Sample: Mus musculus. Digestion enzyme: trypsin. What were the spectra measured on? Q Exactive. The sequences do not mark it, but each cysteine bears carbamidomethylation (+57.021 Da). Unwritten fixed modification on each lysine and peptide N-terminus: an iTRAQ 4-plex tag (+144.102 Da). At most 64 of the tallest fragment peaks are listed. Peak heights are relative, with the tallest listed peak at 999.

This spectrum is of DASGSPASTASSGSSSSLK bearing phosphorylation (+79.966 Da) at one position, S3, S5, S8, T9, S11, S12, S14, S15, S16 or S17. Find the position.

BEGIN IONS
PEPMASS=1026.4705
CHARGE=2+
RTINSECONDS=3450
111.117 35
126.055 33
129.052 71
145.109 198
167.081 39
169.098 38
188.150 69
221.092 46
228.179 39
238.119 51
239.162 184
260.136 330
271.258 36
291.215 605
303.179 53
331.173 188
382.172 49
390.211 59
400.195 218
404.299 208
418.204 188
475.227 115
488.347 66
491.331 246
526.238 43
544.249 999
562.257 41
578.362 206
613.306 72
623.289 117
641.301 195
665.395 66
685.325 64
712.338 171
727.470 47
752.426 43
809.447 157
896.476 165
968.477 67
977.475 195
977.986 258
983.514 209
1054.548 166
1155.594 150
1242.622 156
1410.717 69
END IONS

The site is S5, that is, DASGS[Phospho]PASTASSGSSSSLK. What is seen for b3 at 418.204 and b4 at 475.227 fits S5 and does not fit S3. The site that agrees with y12 at 1242.622 and y14 at 1410.717 is S5 and not S8. Fits S5, not T9: y11 at 1155.594, y12 at 1242.622 and y14 at 1410.717.

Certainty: 98%
Fragment annotation: y1 291.22, y2 404.30, y3 491.33, y4 578.36, y5 665.40, y6 752.43, y7 809.45, y8 896.48, y9 983.51, y10 1054.55, y11 1155.59, y12 1242.62, y14 1410.72, b1 260.14, b2 331.17, b3 418.20, b4 475.23, y12-17^2 613.31, b3-18 400.20, b5-98 544.25, b6-98 641.30, b7-98 712.34, a2 303.18, a3 390.21, p-98^2 977.48, internal-PA 169.10, tag ion 145.11